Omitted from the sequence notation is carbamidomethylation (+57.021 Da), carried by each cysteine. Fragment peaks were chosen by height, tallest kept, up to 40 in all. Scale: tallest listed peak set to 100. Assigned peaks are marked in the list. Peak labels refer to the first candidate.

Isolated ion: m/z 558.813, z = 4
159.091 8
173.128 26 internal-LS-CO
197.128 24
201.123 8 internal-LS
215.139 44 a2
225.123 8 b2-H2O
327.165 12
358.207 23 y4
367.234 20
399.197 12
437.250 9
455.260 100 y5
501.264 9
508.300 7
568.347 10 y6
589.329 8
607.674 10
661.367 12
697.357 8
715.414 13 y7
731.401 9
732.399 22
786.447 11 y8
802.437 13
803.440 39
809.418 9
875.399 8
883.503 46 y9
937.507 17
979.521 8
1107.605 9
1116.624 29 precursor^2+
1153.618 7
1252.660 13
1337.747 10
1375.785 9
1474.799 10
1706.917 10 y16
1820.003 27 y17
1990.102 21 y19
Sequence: EIGILSDKHVEKPAFLPPGGK
Confidence in the match: high
Modified residues: none
Theoretical neutral mass: 2231.2314 Da
Share of listed intensity explained: 54%
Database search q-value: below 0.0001
Species: Sordaria macrospora
Precursor neutral mass: 2231.223 Da
Residues whose order the peaks leave open: E1-I2, G3-I4, S6-K12, P18-K21

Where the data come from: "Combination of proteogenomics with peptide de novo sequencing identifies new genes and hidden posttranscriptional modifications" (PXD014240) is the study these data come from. Organism: Sordaria macrospora. Experimental condition: strain: R19027 (wild type); genotype: wild type; genome: PRJNA391581; material: mycelium; time: 7 days; medium: BMM liquid medium; method: trypsin digestion, pH 8. Proteolysis was carried out with trypsin.